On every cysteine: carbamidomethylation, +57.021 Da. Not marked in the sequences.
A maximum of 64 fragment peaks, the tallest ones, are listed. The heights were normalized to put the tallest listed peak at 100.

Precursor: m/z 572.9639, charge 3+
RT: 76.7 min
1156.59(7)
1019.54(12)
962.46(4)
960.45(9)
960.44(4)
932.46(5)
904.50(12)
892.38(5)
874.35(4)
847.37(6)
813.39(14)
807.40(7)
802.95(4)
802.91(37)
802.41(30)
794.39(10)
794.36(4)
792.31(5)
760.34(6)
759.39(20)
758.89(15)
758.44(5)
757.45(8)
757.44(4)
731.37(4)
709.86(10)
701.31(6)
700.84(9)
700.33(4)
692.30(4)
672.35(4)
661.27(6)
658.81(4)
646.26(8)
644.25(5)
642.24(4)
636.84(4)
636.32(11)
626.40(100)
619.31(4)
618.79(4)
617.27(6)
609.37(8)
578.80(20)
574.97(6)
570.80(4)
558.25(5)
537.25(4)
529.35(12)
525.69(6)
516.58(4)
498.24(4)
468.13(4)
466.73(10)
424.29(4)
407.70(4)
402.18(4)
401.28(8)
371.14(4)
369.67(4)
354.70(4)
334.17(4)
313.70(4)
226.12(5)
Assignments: y3 +LLR (401.28), y4 +Q (529.35), y5 +P (626.40), y5++ (313.70), y6 +M (757.44), y7 +F (904.50), y8 +D (1019.54), y9 +H (1156.59), y9++ (578.80), y12++ +VFN (758.89), y13++ +S (802.41), b7 (813.39), b8 +F (960.45), b11++ +MPQ (658.81), y5-NH3 (609.37), y11-NH3++ (700.84), b9-H2O++ (537.25), a8 (932.46), internal VFNH (498.24), y12++ 13C (759.39), y13++ 13C (802.91)
Interpretation: LSVFNHDFMPQLLR
Confidence in the match: probable, 90%
Modified residues: none
Formula: C79H121N21O20S
Precursor error: -6.9 ppm
Bonds covered: 9 of 13
Residues whose order the peaks leave open: V3-N5, L12-R14

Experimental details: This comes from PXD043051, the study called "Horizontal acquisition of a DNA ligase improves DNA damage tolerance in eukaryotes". Source organism: Adineta vaga. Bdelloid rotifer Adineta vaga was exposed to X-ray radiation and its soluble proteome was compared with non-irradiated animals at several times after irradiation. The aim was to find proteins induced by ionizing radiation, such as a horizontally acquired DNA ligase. Experimental condition: material: whole animal soluble protein extract. Proteolysis was carried out with trypsin. The instrument in this experiment was timsTOF Pro.